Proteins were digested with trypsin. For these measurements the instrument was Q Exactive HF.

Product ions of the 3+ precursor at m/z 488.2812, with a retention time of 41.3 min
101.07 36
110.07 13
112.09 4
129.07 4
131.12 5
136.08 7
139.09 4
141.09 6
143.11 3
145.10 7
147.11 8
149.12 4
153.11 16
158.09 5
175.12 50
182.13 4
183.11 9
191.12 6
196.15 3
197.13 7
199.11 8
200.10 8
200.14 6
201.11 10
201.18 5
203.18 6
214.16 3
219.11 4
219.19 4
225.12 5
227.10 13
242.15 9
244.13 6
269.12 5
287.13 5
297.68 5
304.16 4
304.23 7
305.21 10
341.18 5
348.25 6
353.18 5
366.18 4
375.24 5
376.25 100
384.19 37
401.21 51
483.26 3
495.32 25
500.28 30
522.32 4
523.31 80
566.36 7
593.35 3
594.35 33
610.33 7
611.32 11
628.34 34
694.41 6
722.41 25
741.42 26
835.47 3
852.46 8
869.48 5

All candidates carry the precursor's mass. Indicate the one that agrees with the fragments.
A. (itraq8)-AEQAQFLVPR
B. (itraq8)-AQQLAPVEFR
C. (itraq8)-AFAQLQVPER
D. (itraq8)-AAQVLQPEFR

(itraq8)-AFAQLQVPER, labeled C.

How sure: very high, 99%
Assignments: y1 = 175.12, y2 = 304.16, y3 = 401.21, y3^2 = 201.11, y4 = 500.28, y5 = 628.34, y6 = 741.42, y7 = 869.48, b1 = 376.25, b2 = 523.31, b3 = 594.35, b4 = 722.41, y1-17 = 158.09, y2-17 = 287.13, y3-17 = 384.19, y4-17 = 483.26, y5-18 = 610.33, y5-17 = 611.32, y7-17 = 852.46, a1 = 348.25, a2 = 495.32, a3 = 566.36, a4 = 694.41, internal FA-28 = 191.12, internal VP = 197.13, internal PE-28 = 199.11, internal AQ = 200.10, internal QL-28 = 214.16, internal FA = 219.11, internal PE = 227.10, internal QL = 242.15, imm. Q = 101.07, imm. R-17 = 112.09